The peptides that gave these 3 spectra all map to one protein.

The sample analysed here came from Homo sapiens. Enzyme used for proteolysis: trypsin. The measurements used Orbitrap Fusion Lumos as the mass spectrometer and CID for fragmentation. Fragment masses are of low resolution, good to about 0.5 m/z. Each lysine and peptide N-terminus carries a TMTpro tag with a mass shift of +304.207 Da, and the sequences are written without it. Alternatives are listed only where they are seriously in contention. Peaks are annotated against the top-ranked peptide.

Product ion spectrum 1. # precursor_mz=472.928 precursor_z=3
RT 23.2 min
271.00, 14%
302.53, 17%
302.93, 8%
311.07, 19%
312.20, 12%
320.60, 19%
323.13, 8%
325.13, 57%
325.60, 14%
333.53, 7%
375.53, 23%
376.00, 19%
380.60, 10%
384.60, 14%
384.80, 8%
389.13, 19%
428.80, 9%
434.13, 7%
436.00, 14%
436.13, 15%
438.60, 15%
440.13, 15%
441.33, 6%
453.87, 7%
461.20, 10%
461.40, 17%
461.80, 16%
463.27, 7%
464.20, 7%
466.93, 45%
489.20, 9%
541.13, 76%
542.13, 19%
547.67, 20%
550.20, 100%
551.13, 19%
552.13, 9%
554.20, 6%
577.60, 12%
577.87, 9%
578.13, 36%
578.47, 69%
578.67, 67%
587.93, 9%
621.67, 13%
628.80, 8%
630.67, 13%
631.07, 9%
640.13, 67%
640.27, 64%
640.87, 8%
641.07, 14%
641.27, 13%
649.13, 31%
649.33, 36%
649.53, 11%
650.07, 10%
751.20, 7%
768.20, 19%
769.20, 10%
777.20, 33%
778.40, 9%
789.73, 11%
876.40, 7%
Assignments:
440.13: y(3) +QHR
541.13: y(4) +T
271.00: y(4)++
640.13: y(5) +V
320.60: y(5)++
768.20: y(6) +Q
384.60: y(6)++
434.13: y(7)++ +V
436.13: b(1) +M
550.20: b(2) +N
649.33: b(3) +V
777.20: b(4) +Q
389.13: b(4)++
876.40: b(5) +V
438.60: b(5)++
489.20: b(6)++ +T
621.67: b(8)++ +QH
751.20: y(6)-NH3
466.93: parent-H2O+++
542.13: y(4) isotope
551.13: b(2) isotope
769.20: y(6) isotope
Possible peptides:
  MNVQVTQHR - very strong, 99%

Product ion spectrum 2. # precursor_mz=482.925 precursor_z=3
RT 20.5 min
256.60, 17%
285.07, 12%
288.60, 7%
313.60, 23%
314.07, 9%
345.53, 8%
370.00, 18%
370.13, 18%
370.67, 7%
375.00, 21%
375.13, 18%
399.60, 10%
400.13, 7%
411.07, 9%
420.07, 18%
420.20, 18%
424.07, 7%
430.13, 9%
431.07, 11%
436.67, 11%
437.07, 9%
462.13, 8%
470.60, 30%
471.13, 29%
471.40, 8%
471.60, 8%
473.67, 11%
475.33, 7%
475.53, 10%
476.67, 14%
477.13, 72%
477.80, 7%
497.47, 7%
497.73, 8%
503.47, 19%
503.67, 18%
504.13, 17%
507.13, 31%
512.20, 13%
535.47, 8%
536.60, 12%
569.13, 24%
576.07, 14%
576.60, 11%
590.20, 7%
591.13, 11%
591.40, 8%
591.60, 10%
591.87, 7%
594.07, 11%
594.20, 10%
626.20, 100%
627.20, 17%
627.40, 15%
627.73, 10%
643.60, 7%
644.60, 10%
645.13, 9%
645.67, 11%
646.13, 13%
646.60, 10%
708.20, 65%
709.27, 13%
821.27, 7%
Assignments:
375.00: y(3) +SIR
512.20: y(4) +H
569.13: y(5) +G
626.20: y(6) +G
313.60: y(6)++
370.13: y(7)++ +L
470.60: y(9)++ +SN
507.13: b(2) +SD
594.20: b(3) +S
708.20: b(4) +N
821.27: b(5) +L
411.07: b(5)++
536.60: b(8)++ +GGH
285.07: y(5)++ or y(8)+++
477.13: parent-H2O+++
627.20: y(6) isotope
709.27: b(4) isotope
Possible peptides:
  SDSNLGGHSIR - very strong, 99%

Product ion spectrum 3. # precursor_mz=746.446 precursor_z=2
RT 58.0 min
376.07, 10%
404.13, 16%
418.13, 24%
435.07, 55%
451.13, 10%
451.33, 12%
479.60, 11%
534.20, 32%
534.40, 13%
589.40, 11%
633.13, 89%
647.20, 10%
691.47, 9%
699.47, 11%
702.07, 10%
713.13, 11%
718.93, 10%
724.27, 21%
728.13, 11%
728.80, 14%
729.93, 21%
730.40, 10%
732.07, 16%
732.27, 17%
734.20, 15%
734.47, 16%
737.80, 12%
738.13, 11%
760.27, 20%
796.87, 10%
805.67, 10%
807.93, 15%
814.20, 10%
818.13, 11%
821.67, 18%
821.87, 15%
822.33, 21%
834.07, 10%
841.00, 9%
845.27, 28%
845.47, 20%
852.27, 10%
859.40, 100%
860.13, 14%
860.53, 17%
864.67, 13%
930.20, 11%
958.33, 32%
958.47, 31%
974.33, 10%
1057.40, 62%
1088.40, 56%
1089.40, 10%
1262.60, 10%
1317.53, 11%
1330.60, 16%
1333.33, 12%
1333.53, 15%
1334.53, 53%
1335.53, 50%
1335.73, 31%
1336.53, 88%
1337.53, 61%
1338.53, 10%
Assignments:
435.07: y(3) +PYR
534.20: y(4) +V
647.20: y(5) +I
760.27: y(6) +L
859.40: y(7) +V
974.33: y(8) +D
1088.40: y(9) +N
404.13: b(1) +V
633.13: b(3) +ND
732.27: b(4) +V
845.27: b(5) +L
958.33: b(6) +I
1057.40: b(7) +V
1317.53: b(9) +PY
418.13: y(3)-NH3
376.07: a(1)
1089.40: y(9) isotope
Possible peptides:
  VNDVLIVPYR - very strong, 99%

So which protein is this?
Zinc finger protein 638 (ZNF638, Q14966).